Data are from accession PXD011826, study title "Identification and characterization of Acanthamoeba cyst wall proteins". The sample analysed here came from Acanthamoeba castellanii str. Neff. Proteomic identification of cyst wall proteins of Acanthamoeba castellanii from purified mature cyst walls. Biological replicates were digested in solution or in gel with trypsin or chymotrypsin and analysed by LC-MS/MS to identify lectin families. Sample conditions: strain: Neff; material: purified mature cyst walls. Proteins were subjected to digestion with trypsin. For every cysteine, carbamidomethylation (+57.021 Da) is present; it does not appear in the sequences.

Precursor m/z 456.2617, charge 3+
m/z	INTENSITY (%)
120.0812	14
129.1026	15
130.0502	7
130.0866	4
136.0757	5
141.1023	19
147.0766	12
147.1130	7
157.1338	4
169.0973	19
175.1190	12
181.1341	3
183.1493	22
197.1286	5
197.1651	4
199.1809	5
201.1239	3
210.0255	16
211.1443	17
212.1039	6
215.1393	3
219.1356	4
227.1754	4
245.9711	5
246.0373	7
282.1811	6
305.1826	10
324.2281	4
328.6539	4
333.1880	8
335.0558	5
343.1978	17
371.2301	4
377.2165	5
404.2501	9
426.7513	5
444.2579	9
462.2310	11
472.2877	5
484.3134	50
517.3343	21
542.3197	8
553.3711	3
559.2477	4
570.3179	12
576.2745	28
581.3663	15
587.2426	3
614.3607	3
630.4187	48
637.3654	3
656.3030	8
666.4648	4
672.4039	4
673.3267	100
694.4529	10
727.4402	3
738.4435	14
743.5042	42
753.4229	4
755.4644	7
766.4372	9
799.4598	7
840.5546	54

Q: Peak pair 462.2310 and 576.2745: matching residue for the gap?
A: Difference 114.0435, in line with asparagine (N) (residue mass 114.0429).

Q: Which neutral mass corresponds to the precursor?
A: First m/z − 1.00728, then × 3: 1365.763 Da.

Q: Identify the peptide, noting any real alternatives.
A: KIEIPLPNESAR
Conf.: 99%

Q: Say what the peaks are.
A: y1 (175.1190); b5-H2O++ (282.1811); internal IPL (324.2281); y6-NH3++ (328.6539); y3 (333.1880); b3 (371.2301); y4 (462.2310); b4 (484.3134); a5 (553.3711); y5-NH3 (559.2477); y5 (576.2745); b5 (581.3663); y6-NH3 (656.3030); y6 (673.3267); b6 (694.4529)